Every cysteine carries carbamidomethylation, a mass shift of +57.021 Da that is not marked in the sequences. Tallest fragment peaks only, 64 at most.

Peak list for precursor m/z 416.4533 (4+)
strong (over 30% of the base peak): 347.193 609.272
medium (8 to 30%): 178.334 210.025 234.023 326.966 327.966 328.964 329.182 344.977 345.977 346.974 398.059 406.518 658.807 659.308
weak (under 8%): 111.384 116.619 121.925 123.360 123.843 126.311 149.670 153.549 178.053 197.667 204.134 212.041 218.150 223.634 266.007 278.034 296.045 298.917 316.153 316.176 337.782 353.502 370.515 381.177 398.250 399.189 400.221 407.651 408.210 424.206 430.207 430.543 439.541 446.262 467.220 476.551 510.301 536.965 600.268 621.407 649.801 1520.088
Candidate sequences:
- DFFLHHGFTDVEAK | high
Modifications: none
Error: +0.2 ppm
Backbone bonds with an ion: 4 of 13
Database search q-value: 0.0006
Taxon: Staphylococcus aureus
Observed mass: 1661.784 Da
Stretches of unproven order: D1-H6, G7-D10, A13-K14
Annotated peaks:
218.15,y2+
223.63,y4++
316.15,internal TDV
329.18,y3-H2O+
347.19,y3+
399.19,b6++
406.52,b10+++
439.54,b11+++
446.26,y4+
600.27,b10-H2O++
609.27,b10++
649.80,b11-H2O++
658.81,b11++
659.31,b11++ iso1

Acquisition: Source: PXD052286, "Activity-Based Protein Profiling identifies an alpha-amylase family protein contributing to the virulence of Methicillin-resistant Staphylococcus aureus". Species: Staphylococcus aureus. Recorded for this sample: strain: USA300 JE2; material: cells; medium: tryptic soy agar with 100 mM MgCl2; time: 24 h growth; extract: streptavidin enrichment of probe-labelled proteins. Digestion of the proteins employed trypsin. MS/MS on LTQ Orbitrap, fragmentation by CID.